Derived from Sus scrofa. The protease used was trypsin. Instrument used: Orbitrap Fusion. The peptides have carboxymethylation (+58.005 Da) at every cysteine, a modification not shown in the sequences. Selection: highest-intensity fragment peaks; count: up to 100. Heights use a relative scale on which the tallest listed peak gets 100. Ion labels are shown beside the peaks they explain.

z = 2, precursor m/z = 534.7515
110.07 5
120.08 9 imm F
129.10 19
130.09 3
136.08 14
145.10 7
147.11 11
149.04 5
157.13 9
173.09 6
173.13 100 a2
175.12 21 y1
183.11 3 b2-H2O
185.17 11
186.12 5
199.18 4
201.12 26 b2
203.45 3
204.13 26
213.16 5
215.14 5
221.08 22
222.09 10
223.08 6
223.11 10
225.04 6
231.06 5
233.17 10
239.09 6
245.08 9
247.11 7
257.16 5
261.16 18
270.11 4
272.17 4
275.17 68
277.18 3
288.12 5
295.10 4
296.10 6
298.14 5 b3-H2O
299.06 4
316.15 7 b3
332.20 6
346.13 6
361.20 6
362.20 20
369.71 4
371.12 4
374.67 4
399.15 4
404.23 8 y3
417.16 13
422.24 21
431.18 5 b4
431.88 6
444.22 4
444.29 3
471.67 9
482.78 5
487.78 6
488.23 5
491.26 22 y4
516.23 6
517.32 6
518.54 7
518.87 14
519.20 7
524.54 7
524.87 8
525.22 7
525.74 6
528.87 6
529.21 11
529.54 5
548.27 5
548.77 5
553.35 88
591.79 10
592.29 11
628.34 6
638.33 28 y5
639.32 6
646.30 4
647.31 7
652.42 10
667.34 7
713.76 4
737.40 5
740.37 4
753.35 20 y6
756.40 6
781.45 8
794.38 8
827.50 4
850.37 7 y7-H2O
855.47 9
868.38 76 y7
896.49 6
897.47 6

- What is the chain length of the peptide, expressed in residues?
  The peptide is 9 residues long.

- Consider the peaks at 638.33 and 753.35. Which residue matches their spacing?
  The interval measures 115.02 and matches aspartate (D), residue mass 115.03.

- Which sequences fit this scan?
  SLN[Deamidated]DFSTQR
Probability correct: 99%
Next best: none

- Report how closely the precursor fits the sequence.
  Computed m/z 534.7515, giving +0.1 ppm error.

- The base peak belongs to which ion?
  The annotation at m/z 173.13 is a2, which stands for the first 2 residues (SL), charge 1+, minus CO.

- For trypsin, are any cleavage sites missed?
  The peptide contains none.